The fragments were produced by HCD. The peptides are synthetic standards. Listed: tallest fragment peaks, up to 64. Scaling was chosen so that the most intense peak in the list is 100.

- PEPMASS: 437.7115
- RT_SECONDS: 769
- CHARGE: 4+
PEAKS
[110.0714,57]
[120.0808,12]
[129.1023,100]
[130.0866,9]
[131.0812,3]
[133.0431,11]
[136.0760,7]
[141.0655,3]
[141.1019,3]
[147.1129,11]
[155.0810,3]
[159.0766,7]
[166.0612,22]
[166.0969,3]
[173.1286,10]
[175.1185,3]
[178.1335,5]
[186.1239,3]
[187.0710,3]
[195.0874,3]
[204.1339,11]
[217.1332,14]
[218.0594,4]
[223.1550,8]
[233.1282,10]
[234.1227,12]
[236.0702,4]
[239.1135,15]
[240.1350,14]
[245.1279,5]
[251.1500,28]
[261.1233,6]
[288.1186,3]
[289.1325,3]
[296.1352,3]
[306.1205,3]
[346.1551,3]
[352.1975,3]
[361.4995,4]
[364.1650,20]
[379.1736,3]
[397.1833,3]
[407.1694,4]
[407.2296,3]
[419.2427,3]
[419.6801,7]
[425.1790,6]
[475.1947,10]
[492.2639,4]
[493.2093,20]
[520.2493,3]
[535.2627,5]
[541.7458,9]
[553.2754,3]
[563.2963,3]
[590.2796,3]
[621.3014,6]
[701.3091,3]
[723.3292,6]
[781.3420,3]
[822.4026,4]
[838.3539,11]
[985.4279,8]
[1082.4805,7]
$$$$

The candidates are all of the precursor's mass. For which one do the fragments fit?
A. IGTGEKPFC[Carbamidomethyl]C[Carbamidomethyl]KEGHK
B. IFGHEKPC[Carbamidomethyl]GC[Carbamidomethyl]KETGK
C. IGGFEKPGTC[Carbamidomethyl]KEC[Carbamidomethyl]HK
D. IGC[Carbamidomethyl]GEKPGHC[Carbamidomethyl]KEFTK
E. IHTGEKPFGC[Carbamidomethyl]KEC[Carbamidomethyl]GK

Chosen: E (IHTGEKPFGC[Carbamidomethyl]KEC[Carbamidomethyl]GK).

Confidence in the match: secure
Peak assignments: imm. H = 110.0714; imm. F = 120.0808; y1-H2O = 129.1023; y1-NH3 = 130.0866; int(TG-CO) = 131.0812; imm. C(cam) = 133.0431; int(TG-H2O) = 141.0655; y1 = 147.1129; int(TG) = 159.0766; y2-H2O = 186.1239; int(GE) = 187.0710; y2 = 204.1339; int(PF-CO) = 217.1332; int(GC[Carbamidomethyl]) = 218.0594; a2 = 223.1550; int(HT) = 239.1135; int(PF) = 245.1279; b2 = 251.1500; int(TGE) = 288.1186; int(C[Carbamidomethyl]K) = 289.1325; int(HTG) = 296.1352; y3-H2O = 346.1551; b3 = 352.1975; y9+++ = 361.4995; y3 = 364.1650; y7++ = 419.6801; int(HTGE) = 425.1790; y4-H2O = 475.1947; y4 = 493.2093; b5-H2O = 520.2493; y9++ = 541.7458; int(PFGC[Carbamidomethyl]K) = 590.2796; y5 = 621.3014; y6 = 781.3420; y7 = 838.3539; y8 = 985.4279; y9 = 1082.4805